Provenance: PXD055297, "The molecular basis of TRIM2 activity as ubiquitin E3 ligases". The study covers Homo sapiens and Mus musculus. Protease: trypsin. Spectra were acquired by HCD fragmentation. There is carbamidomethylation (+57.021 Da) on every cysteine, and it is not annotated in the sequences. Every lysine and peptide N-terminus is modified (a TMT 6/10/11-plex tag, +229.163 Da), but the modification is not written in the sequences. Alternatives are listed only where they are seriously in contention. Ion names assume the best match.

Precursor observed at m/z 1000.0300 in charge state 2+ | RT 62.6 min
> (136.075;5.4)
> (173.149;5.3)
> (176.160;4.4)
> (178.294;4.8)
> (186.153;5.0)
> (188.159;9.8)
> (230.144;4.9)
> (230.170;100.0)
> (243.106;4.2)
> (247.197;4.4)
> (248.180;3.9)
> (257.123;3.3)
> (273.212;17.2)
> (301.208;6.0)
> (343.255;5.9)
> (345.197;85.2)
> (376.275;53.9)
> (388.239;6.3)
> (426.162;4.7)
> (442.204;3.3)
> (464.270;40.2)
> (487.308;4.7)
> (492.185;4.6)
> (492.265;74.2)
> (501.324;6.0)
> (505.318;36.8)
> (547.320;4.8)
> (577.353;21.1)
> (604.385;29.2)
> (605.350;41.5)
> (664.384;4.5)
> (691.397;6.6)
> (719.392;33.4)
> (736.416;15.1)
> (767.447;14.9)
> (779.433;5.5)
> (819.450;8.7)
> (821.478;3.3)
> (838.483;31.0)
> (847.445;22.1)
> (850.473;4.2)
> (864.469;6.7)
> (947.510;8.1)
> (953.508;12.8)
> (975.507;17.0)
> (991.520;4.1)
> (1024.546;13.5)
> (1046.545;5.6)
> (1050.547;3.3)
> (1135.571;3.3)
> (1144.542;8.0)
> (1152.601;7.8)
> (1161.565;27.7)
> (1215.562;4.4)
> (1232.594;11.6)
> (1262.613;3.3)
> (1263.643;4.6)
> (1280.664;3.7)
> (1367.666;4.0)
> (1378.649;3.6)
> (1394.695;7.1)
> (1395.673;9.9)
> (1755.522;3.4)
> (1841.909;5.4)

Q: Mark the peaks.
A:
* 376.275 = y1+ +K
* 505.318 = y2+ +E
* 604.385 = y3+ +V
* 767.447 = y4+ +Y
* 838.483 = y5+ +A
* 953.508 = y6+ +D
* 1024.546 = y7+ +A
* 1152.601 = y8+ +Q
* 1280.664 = y9+ +Q
* 1394.695 = y10+ +N
* 345.197 = b1+ +D
* 492.265 = b2+ +F
* 605.350 = b3+ +I
* 719.392 = b4+ +N
* 847.445 = b5+ +Q
* 975.507 = b6+ +Q
* 1046.545 = b7+ +A
* 1161.565 = b8+ +D
* 1232.594 = b9+ +A
* 1395.673 = b10+ +Y
* 487.308 = y2-H2O+
* 1135.571 = y8-NH3+
* 1263.643 = y9-NH3+
* 1144.542 = b8-NH3+
* 1378.649 = b10-NH3+
* 464.270 = a2+
* 577.353 = a3+
* 691.397 = a4+
* 819.450 = a5+
* 947.510 = a6+
* 1367.666 = a10+
* 991.520 = precursor-NH3++
* 243.106 = NQ internal
* 257.123 = QQ internal
* 442.204 = NQQA internal
* 136.075 = imm(Y)
* 230.170 = whole tag

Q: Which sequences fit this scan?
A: DFINQQADAYVEK, firm

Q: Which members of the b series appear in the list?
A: b1, b2, b3, b4, b5, b6, b7, b8, b9 and b10.

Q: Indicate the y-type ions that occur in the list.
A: y1, y2, y3, y4, y5, y6, y7, y8, y9 and y10.